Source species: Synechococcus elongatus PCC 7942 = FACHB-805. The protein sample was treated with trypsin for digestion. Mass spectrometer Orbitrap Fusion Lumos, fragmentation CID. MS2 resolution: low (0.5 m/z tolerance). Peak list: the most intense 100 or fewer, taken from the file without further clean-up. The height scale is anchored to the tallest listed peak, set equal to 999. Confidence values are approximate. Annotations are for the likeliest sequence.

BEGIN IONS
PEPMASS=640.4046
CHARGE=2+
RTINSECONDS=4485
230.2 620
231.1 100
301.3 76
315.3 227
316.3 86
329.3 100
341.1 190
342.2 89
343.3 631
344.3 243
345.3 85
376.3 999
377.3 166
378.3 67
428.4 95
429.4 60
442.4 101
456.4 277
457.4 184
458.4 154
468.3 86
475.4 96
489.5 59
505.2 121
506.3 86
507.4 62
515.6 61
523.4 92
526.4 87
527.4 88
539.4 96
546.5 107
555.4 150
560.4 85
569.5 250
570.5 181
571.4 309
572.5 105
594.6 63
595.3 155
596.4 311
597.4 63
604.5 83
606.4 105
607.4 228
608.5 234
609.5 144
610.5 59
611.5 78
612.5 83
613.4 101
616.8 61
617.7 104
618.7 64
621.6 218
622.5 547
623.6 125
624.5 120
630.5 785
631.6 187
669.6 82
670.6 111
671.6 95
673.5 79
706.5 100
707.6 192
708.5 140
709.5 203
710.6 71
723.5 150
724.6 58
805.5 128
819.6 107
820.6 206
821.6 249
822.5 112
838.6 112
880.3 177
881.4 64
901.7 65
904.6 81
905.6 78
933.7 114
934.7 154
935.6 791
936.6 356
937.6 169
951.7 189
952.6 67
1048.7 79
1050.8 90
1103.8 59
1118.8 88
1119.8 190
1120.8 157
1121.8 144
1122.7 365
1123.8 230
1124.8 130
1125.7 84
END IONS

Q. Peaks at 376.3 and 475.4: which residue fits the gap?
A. Between the peaks lies a gap of 99.1, matching valine (V), for which the residue mass is 99.1.

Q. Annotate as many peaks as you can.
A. 376.3 [y1 +K[+229.1629]] | 475.4 [y2 +V] | 546.5 [y3 +A] | 709.5 [y4 +Y] | 838.6 [y5 +E] | 951.7 [y6 +L] | 329.3 [b1 +[+229.1629]-V] | 442.4 [b2 +L] | 571.4 [b3 +E] | 805.5 [b5 +YA] | 904.6 [b6 +V] | 301.3 [a1] | 377.3 [y1 M+1] | 572.5 [b3 M+1] | 710.6 [y4 M+1] | 952.6 [y6 M+1]

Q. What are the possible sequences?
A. {"[+229.1629]-VLEYAVK[+229.1629]": "firm"}

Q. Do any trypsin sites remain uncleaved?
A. No, none.

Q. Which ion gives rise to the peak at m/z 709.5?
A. The signal at m/z 709.5 is annotated y4: the last 4 residues (YAVK), charge 1+.

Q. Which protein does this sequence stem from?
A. Aspartyl/glutamyl-tRNA(Asn/Gln) amidotransferase subunit B (gatB, Q31S19), residues 63 to 69 (other genes whose proteins hold it: 1).

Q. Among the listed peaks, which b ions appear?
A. b1, b2, b3, b5 and b6.